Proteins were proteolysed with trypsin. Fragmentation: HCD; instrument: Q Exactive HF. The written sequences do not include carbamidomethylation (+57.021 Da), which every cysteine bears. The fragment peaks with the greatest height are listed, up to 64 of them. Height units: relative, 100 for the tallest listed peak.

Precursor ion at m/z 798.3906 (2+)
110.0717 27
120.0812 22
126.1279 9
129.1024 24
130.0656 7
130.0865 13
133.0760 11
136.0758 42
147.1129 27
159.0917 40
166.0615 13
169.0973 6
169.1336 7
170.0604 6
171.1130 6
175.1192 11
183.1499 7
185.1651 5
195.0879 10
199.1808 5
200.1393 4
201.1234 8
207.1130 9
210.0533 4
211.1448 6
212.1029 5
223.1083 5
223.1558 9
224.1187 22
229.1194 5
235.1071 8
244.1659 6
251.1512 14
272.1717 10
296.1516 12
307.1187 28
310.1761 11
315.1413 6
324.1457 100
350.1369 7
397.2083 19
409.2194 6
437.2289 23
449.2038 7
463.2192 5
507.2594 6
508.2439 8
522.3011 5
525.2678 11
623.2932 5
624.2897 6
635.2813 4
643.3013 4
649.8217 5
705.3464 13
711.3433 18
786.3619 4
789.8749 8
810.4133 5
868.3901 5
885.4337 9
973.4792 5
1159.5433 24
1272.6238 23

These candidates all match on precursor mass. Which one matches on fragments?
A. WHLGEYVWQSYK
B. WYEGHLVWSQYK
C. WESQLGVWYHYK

A, that is, WHLGEYVWQSYK. b and y ions matched to peaks: 15 for A, 8 for B and 3 for C.

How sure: very strong
Peak annotations:
immonium H: 110.0717
y1-H2O: 129.1024
y1-NH3: 130.0865
immonium Y: 136.0758
y1: 147.1129
immonium W: 159.0917
int. LG: 171.1130
int. HL-CO: 223.1558
int. HL: 251.1512
a2: 296.1516
y2: 310.1761
b2: 324.1457
int. GEY: 350.1369
y3: 397.2083
b3: 437.2289
int. GEYV: 449.2038
int. LGEY: 463.2192
y4-H2O: 507.2594
y4-NH3: 508.2439
y4: 525.2678
b5: 623.2932
y11(2+): 705.3464
y5: 711.3433
b6: 786.3619
precursor-NH3(2+): 789.8749
y6: 810.4133
b7: 885.4337
y7: 973.4792
y9: 1159.5433
y10: 1272.6238